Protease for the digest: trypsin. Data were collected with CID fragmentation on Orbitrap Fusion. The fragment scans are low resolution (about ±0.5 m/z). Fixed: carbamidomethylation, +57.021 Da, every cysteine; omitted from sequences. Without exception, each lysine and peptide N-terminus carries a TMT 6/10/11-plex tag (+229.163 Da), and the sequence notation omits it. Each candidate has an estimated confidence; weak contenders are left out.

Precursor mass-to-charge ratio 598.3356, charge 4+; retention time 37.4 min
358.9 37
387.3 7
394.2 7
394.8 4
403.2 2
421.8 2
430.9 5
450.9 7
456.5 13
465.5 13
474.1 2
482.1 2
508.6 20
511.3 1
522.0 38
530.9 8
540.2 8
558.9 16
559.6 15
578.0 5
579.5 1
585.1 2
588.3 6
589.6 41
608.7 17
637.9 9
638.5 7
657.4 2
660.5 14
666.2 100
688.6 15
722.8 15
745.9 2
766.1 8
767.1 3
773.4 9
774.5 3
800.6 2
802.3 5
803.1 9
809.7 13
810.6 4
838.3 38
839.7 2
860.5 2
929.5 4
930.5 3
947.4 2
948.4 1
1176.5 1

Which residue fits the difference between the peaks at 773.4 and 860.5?
Gap: 87.1 | Match: serine (S) | Residue mass: 87.0

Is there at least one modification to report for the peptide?
No, there is none to report.

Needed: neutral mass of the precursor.
2389.313 Da, found by subtracting 1.00728 from the m/z and multiplying the difference by 4.

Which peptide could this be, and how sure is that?
DDSIISSLDVTDIAPSRK (confidence 99%)

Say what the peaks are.
y10²⁺ 666.2, b14²⁺ 838.3, y4²⁺ 358.9, y7²⁺ 508.6, y9²⁺ 608.7, y8²⁺ 558.9, y11²⁺ 722.8, b11²⁺ 688.6, b4 660.5, y13²⁺ 809.7, b10²⁺ 637.9, b5 773.4, b8²⁺ 530.9, y12²⁺ 766.1, y13³⁺ 540.2, y6²⁺ 450.9, y5²⁺ 394.2, b9²⁺ 588.3, b7-H2O 929.5, b5 M+1 774.5, b7-H2O M+1 930.5, b6 860.5

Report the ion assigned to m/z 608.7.
For m/z 608.7, the assignment is y9²⁺: the last 9 residues (VTDIAPSRK), charge 2+.